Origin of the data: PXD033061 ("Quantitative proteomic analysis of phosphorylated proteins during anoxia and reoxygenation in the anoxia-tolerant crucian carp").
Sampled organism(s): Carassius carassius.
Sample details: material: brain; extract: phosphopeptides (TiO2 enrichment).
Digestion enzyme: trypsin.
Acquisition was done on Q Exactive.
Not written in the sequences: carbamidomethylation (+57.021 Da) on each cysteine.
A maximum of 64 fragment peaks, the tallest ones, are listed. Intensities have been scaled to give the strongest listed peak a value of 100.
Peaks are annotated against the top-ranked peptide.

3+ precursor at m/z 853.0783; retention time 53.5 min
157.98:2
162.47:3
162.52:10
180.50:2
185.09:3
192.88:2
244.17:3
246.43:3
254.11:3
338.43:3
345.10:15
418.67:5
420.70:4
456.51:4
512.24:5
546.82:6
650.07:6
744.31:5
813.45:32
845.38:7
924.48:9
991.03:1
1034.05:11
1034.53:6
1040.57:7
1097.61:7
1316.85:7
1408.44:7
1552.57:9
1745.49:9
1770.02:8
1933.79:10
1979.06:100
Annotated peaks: y2 +PK (244.17), y7 (813.45), y9 +VQ (1040.57), y18 (1979.06), b3 +DND (345.10), y8-NH3 (924.48), int(SP) (185.09), int(PSNNV) (512.24)
Suggested sequence: DNDM[Oxidation]SPSNNVVSIQVQPTENKPK [weak]
Observed mass: 2556.213 Da